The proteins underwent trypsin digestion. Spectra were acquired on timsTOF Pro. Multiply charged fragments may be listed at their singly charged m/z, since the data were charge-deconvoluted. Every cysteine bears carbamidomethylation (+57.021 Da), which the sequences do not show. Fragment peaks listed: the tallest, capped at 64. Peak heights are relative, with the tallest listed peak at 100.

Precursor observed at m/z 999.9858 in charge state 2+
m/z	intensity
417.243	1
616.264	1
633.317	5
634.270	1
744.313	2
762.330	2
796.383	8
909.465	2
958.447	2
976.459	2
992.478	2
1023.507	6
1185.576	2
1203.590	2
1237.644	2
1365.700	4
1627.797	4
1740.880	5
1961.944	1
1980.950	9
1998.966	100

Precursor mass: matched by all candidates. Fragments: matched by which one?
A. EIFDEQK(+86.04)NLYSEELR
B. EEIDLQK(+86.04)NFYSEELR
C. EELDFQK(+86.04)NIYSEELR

C - EELDFQK(+86.04)NIYSEELR. The b and y ion matches total 11 for A, 6 for B and 13 for C.

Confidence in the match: fairly confident
Peaks accounted for: 417.243 = y3, 633.317 = y5, 796.383 = y6, 909.465 = y7, 1023.507 = y8, 1237.644 = y9, 1365.700 = y10, 1627.797 = y12, 1740.880 = y13, 634.270 = b5, 762.330 = b6, 976.459 = b7, 1203.590 = b9, 616.264 = b5-H2O, 744.313 = b6-H2O, 958.447 = b7-H2O, 1185.576 = b9-H2O, 1998.966 = parent